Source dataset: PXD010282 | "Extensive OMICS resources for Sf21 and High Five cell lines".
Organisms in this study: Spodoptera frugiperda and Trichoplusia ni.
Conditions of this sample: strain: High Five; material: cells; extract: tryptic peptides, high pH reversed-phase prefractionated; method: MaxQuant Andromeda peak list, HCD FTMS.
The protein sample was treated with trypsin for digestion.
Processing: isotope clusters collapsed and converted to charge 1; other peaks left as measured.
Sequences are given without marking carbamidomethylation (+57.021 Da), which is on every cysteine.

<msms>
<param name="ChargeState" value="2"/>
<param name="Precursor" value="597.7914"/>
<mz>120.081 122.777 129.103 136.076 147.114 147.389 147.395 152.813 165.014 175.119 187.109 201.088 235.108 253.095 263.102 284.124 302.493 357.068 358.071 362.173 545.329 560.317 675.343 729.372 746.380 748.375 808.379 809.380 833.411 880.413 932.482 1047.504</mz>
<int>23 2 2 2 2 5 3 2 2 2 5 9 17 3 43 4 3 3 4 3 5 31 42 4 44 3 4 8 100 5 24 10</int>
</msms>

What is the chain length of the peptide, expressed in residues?
Its length is 12 residues.

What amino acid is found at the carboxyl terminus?
Arginine (R).

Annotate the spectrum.
175.119 (y1), 560.317 (y6), 675.343 (y7), 746.380 (y8), 833.411 (y9), 932.482 (y10), 1047.504 (y11), 263.102 (b2), 362.173 (b3), 235.108 (a2), 187.109 (VS internal), 120.081 (imm. F)

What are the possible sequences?
FDVSADGSALGR, probability 99%

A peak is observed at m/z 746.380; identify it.
The peak at m/z 746.380 is y8: the last 8 residues (ADGSALGR), charge 1+.

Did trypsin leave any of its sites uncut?
The peptide contains none.

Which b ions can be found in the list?
b2 and b3.

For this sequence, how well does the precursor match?
m/z calculated: 597.7911. Resulting error: +0.5 ppm.